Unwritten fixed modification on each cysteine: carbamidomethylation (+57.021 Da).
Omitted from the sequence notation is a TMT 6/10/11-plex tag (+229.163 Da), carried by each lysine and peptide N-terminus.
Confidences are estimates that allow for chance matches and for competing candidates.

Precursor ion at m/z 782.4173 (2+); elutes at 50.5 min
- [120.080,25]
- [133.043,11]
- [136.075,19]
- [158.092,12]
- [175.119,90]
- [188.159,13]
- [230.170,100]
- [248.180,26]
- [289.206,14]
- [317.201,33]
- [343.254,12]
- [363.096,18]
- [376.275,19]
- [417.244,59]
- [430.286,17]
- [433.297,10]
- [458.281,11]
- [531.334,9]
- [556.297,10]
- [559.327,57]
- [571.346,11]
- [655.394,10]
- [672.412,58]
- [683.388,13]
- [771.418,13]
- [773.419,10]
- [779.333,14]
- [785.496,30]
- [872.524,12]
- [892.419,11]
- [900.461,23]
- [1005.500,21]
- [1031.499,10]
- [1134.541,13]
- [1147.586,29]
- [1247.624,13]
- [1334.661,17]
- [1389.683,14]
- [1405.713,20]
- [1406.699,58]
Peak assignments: y1 +R = 175.119, y3 +LE = 417.244, y6 +SCD = 779.333, y7 +I = 892.419, y8 +L = 1005.500, y9 +E = 1134.541, y10 +L = 1247.624, b1 +S = 317.201, b2 +L = 430.286, b3 +E = 559.327, b4 +L = 672.412, b5 +I = 785.496, b6 +S = 872.524, b8 +CD = 1147.586, y1-NH3 = 158.092, a1 = 289.206, a3 = 531.334, internal SCD = 363.096, imm C(cam) = 133.043, whole tag = 230.170
Putative peptide: SLELISCDLER (0.99)
Modified residues: only the fixed ones; Formula: C63[13C]4H115N16[15N]O23S; Calculated mass: 1562.8177 Da; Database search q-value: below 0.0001; Protein: Volume-regulated anion channel subunit LRRC8B (LRRC8B, Q6P9F7); Position in protein: 589-599; Organism: Homo sapiens

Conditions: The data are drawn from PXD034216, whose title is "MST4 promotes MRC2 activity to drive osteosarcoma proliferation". The analysed material came from Homo sapiens. Recorded for this sample: strain: SaOS-2; material: osteosarcoma cells; tmt mix: MST4 overexpression and empty vector control, three replicates each. The digest was prepared with trypsin. How were the spectra acquired? On Orbitrap Fusion, using HCD.